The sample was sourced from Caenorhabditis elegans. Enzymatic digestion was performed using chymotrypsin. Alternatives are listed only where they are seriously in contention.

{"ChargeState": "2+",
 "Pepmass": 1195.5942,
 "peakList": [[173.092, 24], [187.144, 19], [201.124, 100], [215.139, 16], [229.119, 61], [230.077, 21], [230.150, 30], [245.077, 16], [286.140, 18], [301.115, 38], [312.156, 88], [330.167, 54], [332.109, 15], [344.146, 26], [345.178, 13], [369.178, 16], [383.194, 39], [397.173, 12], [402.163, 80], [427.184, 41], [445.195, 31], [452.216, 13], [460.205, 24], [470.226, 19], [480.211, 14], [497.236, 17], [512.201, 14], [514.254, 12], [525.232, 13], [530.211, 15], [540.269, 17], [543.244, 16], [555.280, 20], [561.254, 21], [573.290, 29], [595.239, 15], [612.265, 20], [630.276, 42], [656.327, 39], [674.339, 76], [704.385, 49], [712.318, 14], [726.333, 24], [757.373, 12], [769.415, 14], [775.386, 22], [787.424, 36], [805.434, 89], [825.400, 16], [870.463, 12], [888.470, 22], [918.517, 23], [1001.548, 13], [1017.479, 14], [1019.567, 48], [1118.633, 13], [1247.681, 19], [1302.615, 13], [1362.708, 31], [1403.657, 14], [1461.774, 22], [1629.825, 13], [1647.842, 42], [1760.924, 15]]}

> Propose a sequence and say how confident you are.
DITANDLGEVDEVTITKDDTLL 0.99

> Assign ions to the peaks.
704.39 y6 | 805.43 y7 | 918.52 y8 | 1019.57 y9 | 1118.63 y10 | 1247.68 y11 | 1362.71 y12 | 1461.77 y13 | 1647.84 y15 | 1760.92 y16 | 229.12 b2 | 330.17 b3 | 630.28 b6 | 787.42 y7-H2O | 1001.55 y9-H2O | 1629.83 y15-H2O | 312.16 b3-H2O | 383.19 b4-H2O | 497.24 b5-H2O | 612.27 b6-H2O | 726.33 b7-NH3 | 201.12 a2 | 173.09 internal TA | 187.14 internal IT-CO | 215.14 internal IT | 230.08 internal ND | 230.15 internal TK | 245.08 internal DE | 286.14 internal DLG | 301.12 internal AND | 332.11 internal DDT | 344.15 internal EVD | 345.18 internal TKD | 402.16 internal TAND | 445.20 internal DEVT | 460.21 internal TKDD

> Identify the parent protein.
Chaperonin homolog Hsp-60, mitochondrial (hsp-60, P50140), residues 327 to 348; it is shared, with other genes numbering 1.